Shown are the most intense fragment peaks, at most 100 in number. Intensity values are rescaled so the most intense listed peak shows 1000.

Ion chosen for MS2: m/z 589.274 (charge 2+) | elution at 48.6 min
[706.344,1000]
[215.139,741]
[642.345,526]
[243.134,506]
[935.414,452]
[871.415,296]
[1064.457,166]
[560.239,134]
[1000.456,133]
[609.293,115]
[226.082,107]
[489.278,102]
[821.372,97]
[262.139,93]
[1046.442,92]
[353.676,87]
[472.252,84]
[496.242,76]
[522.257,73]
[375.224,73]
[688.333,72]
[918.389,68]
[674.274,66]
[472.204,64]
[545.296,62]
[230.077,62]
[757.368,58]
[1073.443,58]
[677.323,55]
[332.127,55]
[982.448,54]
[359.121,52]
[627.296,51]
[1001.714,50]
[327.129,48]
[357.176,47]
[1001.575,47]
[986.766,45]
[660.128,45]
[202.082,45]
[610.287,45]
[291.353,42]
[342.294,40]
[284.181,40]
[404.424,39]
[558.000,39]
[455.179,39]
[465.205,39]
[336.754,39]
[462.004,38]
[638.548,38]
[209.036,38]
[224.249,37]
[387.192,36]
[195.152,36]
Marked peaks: y2 +DK = 262.139 | y3 +L = 375.224 | y4 +M(ox) = 522.257 | y5 +S = 609.293 | y6 +P = 706.344 | y6^2 = 353.676 | y7 +D = 821.372 | y8 +N = 935.414 | y9 +E = 1064.457 | b2 +IE = 243.134 | b3 +N = 357.176 | b4 +D = 472.204 | y5-CH4SO = 545.296 | y6-CH4SO = 642.345 | y6-H2O = 688.333 | y7-CH4SO = 757.368 | y8-CH4SO = 871.415 | y8-NH3 = 918.389 | y9-CH4SO = 1000.456 | y9-H2O = 1046.442 | b4-NH3 = 455.179 | a2 = 215.139 | internal-ND-CO = 202.082 | internal-ND = 230.077 | internal-NDP = 327.129 | internal-PSM(ox) = 332.127 | internal-END = 359.121 | internal-PSM(ox)LD = 560.239
Peptide candidates:
* IENDPSM(ox)LDK, very strong
Modified residues: oxidation on M7
Calculated mass: 1176.5333 Da
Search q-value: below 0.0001
Source protein: Adenosylhomocysteinase (ahcY, Q8KEG8)
Protein positions: 149-158
Residues the ladder does not order: D9-K10

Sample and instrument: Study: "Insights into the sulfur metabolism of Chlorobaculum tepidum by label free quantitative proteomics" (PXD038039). The sample under study is from Chlorobaculum tepidum TLS. Peptides were produced with trypsin as the protease. Ions fragmented via HCD.